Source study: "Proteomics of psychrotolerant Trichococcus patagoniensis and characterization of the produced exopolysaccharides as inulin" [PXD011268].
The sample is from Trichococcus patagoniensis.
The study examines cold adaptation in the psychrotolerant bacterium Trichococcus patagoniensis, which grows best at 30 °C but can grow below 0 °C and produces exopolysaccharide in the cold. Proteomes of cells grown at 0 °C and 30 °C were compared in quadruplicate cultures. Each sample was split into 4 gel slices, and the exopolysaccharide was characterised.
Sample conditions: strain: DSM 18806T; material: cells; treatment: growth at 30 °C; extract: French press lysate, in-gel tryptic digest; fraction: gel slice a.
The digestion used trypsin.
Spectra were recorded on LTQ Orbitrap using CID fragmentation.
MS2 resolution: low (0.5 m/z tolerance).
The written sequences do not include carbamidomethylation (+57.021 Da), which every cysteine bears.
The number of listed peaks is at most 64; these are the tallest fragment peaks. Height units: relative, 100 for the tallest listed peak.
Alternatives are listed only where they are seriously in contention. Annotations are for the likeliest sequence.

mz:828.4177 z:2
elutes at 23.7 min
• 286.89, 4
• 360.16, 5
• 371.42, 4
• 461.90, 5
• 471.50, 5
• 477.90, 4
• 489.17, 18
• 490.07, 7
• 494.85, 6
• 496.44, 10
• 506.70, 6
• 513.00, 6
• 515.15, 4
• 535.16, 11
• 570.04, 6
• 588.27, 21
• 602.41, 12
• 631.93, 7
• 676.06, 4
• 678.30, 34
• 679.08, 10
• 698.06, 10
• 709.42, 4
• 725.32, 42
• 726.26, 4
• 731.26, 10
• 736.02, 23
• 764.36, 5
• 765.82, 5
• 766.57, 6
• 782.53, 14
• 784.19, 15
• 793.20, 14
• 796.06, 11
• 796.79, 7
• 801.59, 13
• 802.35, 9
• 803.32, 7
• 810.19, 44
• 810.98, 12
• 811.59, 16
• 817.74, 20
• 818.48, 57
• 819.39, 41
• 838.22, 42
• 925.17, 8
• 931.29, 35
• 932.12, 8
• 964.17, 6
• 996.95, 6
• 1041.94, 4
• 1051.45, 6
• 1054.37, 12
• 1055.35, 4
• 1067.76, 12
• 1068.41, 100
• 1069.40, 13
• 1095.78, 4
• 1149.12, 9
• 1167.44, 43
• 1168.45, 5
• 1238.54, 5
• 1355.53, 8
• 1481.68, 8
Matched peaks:
m/z 602.41: y5
m/z 731.26: y6
m/z 818.48: y7
m/z 931.29: y8
m/z 1068.41: y9
m/z 535.16: y9^2
m/z 1355.53: y12
m/z 678.30: y12^2
m/z 736.02: y13^2
m/z 588.27: b6
m/z 725.32: b7
m/z 838.22: b8
m/z 925.17: b9
m/z 1054.37: b10
m/z 1238.54: b12
m/z 1481.68: b14
m/z 286.89: y2-17
m/z 1051.45: y9-17
m/z 570.04: b6-18
m/z 489.17: y4 or b5
m/z 1167.44: y10 or b11
m/z 726.26: b7 isotope
m/z 932.12: y8 isotope
m/z 1055.35: b10 isotope
m/z 1069.40: y9 isotope
Best match: GKDGMVHISELANER
Certainty: very strong, 99%
Next best: none close
PTMs: none | Molecular formula: C68H114N22O24S | Calculated monoisotopic mass: 1654.8097 Da | Error: +6.7 ppm | Matched intensity: 58% | Backbone bonds with an ion: 9 of 14 | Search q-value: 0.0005 | Protein match: Polyribonucleotide nucleotidyltransferase (pnp, A0A2T5IRH4)